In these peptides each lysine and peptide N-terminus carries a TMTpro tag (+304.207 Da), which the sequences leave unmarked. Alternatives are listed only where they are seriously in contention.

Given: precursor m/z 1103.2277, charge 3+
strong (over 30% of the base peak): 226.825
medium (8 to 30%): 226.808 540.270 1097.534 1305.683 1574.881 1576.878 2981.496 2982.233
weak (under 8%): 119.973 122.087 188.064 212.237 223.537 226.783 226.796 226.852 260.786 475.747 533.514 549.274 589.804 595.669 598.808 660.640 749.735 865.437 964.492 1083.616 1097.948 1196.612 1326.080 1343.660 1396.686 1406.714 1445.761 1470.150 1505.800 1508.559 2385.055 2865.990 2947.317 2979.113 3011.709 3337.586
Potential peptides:
#1 IYDNGTEVFSESGVVTPMLVNTTSSTVR, probability 90%
Precursor error: -0.0 ppm
Source protein: CUB domain-containing protein (Bd1137, Q6MNU6)
Protein positions: 376-403
Taxon: Bdellovibrio bacteriovorus
Residues whose order the peaks leave open: I1-E7, S10-V14, P17-L19, N21-R28
Peak assignments:
865.437 y(8)
964.492 y(9)
1097.534 b(7)
1196.612 b(8)
1305.683 y(12)
1343.660 b(9)
1406.714 y(13)
1505.800 y(14)

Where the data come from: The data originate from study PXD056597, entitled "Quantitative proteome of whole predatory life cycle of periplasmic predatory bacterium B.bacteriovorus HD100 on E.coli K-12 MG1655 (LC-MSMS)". Species sampled: Bdellovibrio bacteriovorus HD100. The sample: strain: HD100 and K-12 MG1655; material: cell pellet; genotype: wild type; medium: Ca/HEPES buffer. The peptides result from digestion with trypsin. Acquired on Orbitrap Fusion Lumos.